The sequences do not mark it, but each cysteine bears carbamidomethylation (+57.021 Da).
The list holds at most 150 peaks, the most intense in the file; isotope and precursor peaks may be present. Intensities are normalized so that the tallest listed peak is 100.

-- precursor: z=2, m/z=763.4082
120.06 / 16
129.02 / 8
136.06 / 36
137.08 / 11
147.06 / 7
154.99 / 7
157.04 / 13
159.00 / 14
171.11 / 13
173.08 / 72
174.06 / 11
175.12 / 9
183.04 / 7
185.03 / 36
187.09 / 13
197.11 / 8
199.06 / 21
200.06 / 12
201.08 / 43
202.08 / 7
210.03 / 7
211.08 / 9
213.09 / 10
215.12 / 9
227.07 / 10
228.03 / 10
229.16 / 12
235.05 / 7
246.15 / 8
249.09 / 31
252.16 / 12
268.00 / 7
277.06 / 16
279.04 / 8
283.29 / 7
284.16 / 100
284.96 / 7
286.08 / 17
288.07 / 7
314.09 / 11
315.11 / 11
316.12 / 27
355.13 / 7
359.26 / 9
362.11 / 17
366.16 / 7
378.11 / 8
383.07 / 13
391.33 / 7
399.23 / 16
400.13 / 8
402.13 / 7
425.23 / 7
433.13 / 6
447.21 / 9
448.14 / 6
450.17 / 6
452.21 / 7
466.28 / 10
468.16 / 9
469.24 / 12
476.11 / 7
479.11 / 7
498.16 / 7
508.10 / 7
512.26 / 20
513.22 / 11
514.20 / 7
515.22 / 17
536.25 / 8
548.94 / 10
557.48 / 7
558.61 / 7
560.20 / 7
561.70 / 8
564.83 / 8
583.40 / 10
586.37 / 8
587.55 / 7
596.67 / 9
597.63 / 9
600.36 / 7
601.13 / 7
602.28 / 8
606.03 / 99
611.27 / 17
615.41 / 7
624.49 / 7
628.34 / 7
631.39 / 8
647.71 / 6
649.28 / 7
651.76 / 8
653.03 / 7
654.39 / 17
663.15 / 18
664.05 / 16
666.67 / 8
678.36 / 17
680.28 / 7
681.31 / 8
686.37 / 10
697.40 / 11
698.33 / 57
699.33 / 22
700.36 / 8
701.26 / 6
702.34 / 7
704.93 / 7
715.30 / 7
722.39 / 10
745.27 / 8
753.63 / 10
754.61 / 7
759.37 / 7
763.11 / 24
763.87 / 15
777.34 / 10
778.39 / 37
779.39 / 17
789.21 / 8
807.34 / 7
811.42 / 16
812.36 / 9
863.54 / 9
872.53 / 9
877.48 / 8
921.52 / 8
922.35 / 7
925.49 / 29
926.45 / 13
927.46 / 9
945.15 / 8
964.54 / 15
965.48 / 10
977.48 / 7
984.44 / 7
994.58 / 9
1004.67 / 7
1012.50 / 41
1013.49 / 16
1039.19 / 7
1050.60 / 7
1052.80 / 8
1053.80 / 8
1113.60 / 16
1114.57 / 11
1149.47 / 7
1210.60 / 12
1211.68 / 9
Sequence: SIDPTSNLSVLDVR[+10.0083], high
Modifications: a heavy SILAC label on R14; Formula: C58[13C]6H110N14[15N]4O24; Matched intensity: 36%; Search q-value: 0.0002; Source protein: Dynamin-related protein DNM1 (DNM1, P54861); Location: 415-428; Species: Saccharomyces cerevisiae; Observed mass: 1524.802 Da
Matched peaks: 185.03 -> y1; 284.16 -> y2; 399.23 -> y3; 512.26 -> y4; 611.27 -> y5; 698.33 -> y6; 811.42 -> y7; 925.49 -> y8; 1012.50 -> y9; 1113.60 -> y10; 1210.60 -> y11; 606.03 -> y11^2+; 201.08 -> b2; 316.12 -> b3; 715.30 -> b7; 680.28 -> y6-H2O; 681.31 -> y6-NH3; 183.04 -> b2-H2O; 173.08 -> a2; 288.07 -> a3; 699.33 -> y6 isotope; 812.36 -> y7 isotope; 926.45 -> y8 isotope; 1013.49 -> y9 isotope; 1114.57 -> y10 isotope; 1211.68 -> y11 isotope

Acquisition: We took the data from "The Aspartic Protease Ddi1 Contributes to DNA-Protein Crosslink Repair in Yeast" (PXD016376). The sample analysed here came from Saccharomyces cerevisiae. Peptides were generated by digestion with trypsin. Spectra were acquired by HCD fragmentation; the instrument was Orbitrap Fusion. MS2 resolution: low (0.5 m/z tolerance).